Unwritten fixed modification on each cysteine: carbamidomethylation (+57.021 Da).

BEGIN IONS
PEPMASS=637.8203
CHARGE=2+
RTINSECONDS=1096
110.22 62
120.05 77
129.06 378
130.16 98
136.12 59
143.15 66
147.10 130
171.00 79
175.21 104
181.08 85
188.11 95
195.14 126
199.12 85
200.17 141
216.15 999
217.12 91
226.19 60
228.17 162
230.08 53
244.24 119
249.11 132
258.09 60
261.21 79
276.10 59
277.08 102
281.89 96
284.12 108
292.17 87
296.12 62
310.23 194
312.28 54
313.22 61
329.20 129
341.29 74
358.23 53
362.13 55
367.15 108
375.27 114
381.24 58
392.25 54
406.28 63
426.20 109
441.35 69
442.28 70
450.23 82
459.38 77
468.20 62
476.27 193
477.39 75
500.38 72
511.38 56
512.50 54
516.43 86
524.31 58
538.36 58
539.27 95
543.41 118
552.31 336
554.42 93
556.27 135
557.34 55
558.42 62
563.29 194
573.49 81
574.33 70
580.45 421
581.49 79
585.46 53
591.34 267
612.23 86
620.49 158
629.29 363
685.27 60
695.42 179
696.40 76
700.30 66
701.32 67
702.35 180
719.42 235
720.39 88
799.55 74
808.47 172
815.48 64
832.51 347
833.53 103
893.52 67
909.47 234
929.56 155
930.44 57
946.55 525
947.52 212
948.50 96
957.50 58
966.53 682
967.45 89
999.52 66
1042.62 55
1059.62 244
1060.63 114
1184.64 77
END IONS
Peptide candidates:
  TNINLQDTNNK	secure
Elemental formula: C51H87N17O21
Theoretical neutral mass: 1273.6262 Da
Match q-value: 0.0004
Protein: Uncharacterized protein (A0A913WWE5)
Location: 1668-1678
Taxon: Exaiptasia diaphana
Observed mass: 1273.626 Da
Order not shown by the fragments: T1-N2
Identified fragments: 129.06 (y1-18), 147.10 (y1), 188.11 (a2), 199.12 (b2-17), 216.15 (b2), 244.24 (y2-17), 261.21 (y2), 312.28 (b3-17), 329.20 (b3), 358.23 (y3-17), 375.27 (y3), 426.20 (b4-17), 459.38 (y4-17), 476.27 (y4), 477.39 (y4 M+1), 538.36 (b5-18), 539.27 (b5-17), 556.27 (b5), 557.34 (b5 M+1), 591.34 (y5), 629.29 (precursor-18^2), 701.32 (y6-18), 702.35 (y6-17), 719.42 (y6), 720.39 (y6 M+1), 799.55 (b7), 815.48 (y7-17), 832.51 (y7), 833.53 (y7 M+1), 946.55 (y8), 947.52 (y8 M+1), 1042.62 (y9-17), 1059.62 (y9), 1060.63 (y9 M+1)

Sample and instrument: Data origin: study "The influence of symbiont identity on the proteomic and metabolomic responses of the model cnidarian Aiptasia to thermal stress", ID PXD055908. Species sampled: Exaiptasia diaphana. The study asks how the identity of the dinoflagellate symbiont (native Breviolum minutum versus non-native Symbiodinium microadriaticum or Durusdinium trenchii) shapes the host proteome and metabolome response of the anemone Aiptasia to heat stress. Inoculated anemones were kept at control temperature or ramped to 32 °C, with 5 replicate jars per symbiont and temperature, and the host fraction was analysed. Recorded for this sample: material: host tissue fraction (symbionts removed). Peptides were produced with trypsin as the protease. MS/MS on Orbitrap Fusion Lumos, fragmentation by HCD. Fragment m/z values are accurate only to about 0.5.